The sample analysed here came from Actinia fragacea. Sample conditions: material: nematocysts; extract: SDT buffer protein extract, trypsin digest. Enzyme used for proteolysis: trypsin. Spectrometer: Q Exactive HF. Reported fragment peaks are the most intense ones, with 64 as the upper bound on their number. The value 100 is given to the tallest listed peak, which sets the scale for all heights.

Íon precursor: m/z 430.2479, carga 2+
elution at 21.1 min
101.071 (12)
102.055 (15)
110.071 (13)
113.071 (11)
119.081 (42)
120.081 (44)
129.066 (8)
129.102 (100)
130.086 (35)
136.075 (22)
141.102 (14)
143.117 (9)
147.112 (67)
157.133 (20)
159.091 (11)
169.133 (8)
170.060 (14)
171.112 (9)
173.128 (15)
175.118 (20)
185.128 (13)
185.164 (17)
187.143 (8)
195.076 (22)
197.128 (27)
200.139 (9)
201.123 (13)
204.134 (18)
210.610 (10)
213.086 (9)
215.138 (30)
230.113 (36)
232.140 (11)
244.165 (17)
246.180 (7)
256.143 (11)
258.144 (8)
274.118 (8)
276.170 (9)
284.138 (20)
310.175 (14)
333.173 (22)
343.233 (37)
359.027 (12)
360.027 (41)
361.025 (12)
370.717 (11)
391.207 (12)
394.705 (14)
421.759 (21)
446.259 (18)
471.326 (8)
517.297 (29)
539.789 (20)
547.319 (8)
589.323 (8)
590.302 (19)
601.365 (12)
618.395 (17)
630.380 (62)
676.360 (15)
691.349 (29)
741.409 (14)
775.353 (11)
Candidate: TQLALGEK
Confidence: secure
Elemental formula: C37H66N10O13; Calculated mass: 858.4811 Da; Intensity explained: 35%; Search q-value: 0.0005; Source protein: Eukaryotic translation initiation factor 3 subunit F (LOC116301758, A0A6P8IJ43); Position in protein: 263-270; Neutral mass: 858.481 Da; Residues whose order the peaks leave open: T1-Q2, G6-E7
Interpreted peaks: 147.11: y1, 333.17: y3, 446.26: y4, 517.30: y5, 630.38: y6, 230.11: b2, 129.10: y1-H2O, 130.09: y1-NH3, 258.14: y2-H2O, 741.41: y7-NH3, 370.72: y7-H2O 2+, 213.09: b2-NH3, 101.07: imm. Q, 102.06: imm. E